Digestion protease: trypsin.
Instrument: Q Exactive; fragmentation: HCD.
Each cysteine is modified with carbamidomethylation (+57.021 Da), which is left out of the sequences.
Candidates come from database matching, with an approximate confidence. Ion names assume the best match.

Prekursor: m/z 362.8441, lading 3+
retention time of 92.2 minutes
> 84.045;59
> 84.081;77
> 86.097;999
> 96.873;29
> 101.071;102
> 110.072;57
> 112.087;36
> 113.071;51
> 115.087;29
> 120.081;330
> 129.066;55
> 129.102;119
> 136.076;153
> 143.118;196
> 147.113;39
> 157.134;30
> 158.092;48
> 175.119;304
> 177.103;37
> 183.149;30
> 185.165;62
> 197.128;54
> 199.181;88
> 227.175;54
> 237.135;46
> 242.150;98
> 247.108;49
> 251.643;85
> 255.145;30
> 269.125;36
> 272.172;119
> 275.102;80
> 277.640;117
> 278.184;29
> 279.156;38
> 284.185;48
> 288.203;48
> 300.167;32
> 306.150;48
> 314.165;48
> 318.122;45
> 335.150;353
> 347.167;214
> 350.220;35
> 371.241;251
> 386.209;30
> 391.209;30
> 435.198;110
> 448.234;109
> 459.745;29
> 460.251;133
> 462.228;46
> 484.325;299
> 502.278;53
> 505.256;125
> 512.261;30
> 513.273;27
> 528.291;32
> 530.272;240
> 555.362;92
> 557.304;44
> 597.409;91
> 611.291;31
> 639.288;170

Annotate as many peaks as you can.
175.12 → y1
335.15 → y2
448.23 → y3
505.26 → y4
462.23 → y7 2+
435.20 → b3
639.29 → b5
158.09 → y1-NH3
318.12 → y2-NH3
611.29 → a5
86.10 → imm L/I
112.09 → imm R-NH3
120.08 → imm F
136.08 → imm Y

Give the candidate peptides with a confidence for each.
YRDFGLCR
Assignment confidence: 0.99

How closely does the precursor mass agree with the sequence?
Calculated m/z: 362.8432; error: +2.6 ppm.